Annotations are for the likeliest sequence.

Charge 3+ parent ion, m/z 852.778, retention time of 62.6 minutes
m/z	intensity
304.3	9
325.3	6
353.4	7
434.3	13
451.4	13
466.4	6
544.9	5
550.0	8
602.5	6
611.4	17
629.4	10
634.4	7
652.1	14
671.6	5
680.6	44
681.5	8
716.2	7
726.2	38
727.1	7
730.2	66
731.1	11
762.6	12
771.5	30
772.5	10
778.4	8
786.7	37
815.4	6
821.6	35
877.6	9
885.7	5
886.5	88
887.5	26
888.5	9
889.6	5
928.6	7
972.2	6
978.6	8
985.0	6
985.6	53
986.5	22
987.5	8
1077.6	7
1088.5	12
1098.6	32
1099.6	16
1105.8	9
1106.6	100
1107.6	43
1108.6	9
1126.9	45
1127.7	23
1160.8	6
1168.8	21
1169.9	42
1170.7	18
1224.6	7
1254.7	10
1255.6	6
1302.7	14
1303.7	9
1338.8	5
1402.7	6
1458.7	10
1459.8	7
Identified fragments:
  434.3 b(1)
  451.4 y(1)
  550.0 y(6)++
  602.5 b(8)++
  611.4 y(2)
  634.4 b(3)
  652.1 b(9)++
  671.6 b(10)-H2O++
  680.6 b(10)++
  726.2 y(10)++
  730.2 b(11)++
  762.6 b(4)
  771.5 y(3)
  772.5 y(3) isotope
  786.7 b(12)++
  877.6 b(5)
  886.5 y(4)
  887.5 y(4) isotope
  978.6 b(6)
  985.6 y(5)
  986.5 y(5) isotope
  1088.5 b(7)-H2O
  1098.6 y(6)
  1099.6 y(6) isotope
  1106.6 b(7)
  1107.6 b(7) isotope
  1254.7 y(8)
  1255.6 y(8) isotope
  1302.7 b(9)
  1303.7 b(9) isotope
  1458.7 b(11)
  1459.8 b(11) isotope
Proposed peptide: (itraq8)-ESLQDTQPVGVLVDC(cam)C(cam)K(itraq8)
P(correct): 99%
Other contenders: none in contention
Mods: an iTRAQ 8-plex tag on the N-terminus, carbamidomethylation on C15, carbamidomethylation on C16 and an iTRAQ 8-plex tag on K17; Monoisotopic mass: 2555.3185 Da; Intensity explained: 68%; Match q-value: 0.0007; Neutral mass: 2555.312 Da; Order not fixed by the main ion series: S2-L3

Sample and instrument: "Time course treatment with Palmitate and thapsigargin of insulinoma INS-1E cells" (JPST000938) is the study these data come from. Species sampled: Rattus rattus. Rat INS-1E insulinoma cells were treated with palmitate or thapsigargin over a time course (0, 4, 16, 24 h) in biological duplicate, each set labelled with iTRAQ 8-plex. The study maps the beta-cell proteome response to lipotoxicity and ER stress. Experimental condition: material: INS-1E insulinoma cells; strain: INS-1E. enzyme=trypsin. Peptides were fragmented with CID and the spectra were recorded on LTQ Orbitrap Velos. Expect fragment mass errors of up to 0.5 m/z.